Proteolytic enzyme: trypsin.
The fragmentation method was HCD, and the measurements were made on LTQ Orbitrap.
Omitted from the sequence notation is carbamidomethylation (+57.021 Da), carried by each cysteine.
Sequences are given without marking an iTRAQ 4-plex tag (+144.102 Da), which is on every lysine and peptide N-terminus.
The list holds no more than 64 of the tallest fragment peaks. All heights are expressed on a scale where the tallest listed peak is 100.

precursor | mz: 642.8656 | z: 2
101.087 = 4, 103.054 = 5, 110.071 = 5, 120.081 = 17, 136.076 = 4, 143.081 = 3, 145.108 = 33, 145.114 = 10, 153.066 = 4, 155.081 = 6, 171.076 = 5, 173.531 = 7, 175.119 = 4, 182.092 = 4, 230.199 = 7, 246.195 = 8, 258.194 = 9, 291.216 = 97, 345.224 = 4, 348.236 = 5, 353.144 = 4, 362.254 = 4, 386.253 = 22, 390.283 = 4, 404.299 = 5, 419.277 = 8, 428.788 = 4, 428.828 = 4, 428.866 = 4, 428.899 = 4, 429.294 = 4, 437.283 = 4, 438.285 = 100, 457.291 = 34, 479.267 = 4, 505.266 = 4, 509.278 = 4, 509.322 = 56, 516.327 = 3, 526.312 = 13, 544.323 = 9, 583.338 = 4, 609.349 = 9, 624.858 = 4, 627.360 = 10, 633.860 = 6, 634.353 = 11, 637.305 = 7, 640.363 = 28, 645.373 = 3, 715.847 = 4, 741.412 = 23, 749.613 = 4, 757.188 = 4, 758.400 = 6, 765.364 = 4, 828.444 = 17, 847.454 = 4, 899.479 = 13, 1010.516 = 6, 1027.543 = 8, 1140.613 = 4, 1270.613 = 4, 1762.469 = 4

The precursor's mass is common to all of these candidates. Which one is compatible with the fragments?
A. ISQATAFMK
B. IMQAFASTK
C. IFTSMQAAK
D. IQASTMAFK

D, which is IQASTMAFK.

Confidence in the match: 0.99
Peak identities: 291.216 -> y1 | 438.285 -> y2 | 509.322 -> y3 | 640.363 -> y4 | 741.412 -> y5 | 828.444 -> y6 | 899.479 -> y7 | 1027.543 -> y8 | 258.194 -> b1 | 386.253 -> b2 | 457.291 -> b3 | 544.323 -> b4 | 645.373 -> b5 | 847.454 -> b7 | 1010.516 -> y8-17 | 505.266 -> y8-18^2 | 526.312 -> b4-18 | 627.360 -> b5-18 | 758.400 -> b6-18 | 230.199 -> a1 | 429.294 -> a3 | 516.327 -> a4 | 633.860 -> precursor-18^2 | 634.353 -> precursor-17^2 | 120.081 -> F immonium | 145.108 -> whole tag